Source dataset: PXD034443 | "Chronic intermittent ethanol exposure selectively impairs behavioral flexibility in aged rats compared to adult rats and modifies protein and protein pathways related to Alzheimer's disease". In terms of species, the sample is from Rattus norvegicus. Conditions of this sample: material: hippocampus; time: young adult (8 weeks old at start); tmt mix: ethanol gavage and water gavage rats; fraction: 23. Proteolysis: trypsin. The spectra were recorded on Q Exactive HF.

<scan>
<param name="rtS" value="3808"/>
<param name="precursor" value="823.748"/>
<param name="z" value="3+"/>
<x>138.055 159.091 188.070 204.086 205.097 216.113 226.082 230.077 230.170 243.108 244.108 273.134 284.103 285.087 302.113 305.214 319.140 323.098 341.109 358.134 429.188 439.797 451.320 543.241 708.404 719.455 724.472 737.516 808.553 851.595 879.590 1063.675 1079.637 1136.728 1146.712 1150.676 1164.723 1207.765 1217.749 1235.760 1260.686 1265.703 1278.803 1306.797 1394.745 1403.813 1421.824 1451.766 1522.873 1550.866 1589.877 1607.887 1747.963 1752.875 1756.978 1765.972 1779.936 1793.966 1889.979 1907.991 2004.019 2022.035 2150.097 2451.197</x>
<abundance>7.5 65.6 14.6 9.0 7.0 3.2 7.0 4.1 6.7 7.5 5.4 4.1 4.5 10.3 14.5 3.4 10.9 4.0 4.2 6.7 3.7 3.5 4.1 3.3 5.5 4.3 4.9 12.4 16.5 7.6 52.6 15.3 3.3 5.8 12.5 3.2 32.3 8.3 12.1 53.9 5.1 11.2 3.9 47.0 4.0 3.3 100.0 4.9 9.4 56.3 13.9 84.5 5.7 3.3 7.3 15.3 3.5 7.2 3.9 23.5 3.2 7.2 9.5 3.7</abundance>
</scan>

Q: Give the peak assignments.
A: y1 +W 205.097, y2 +N 319.140, b1 +(+304.21)-K(+304.21) 737.516, b2 +A 808.553, b3 +A 879.590, b5 +PS 1063.675, b6 +T 1164.723, b7 +A 1235.760, b8 +A 1306.797, b9 +D 1421.824, b10 +E 1550.866, b11 +G 1607.887, b12 +W 1793.966, y2-NH3 302.113, y3-H2O 429.188, b6-H2O 1146.712, b7-H2O 1217.749, b9-H2O 1403.813, b11-H2O 1589.877, a3 851.595, a6 1136.728, a7 1207.765, a8 1278.803, a10 1522.873, a12 1765.972, int. GW-CO 216.113, int. DN 230.077, int. NQ 243.108, int. GW 244.108, int. DNQ 358.134, int. PSTAAD 543.241, Imm-W 159.091, intact tag 305.214

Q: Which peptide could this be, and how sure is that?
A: (+304.21)-K(+304.21)AAPSTAADEGWDNQNW (secure, 99%)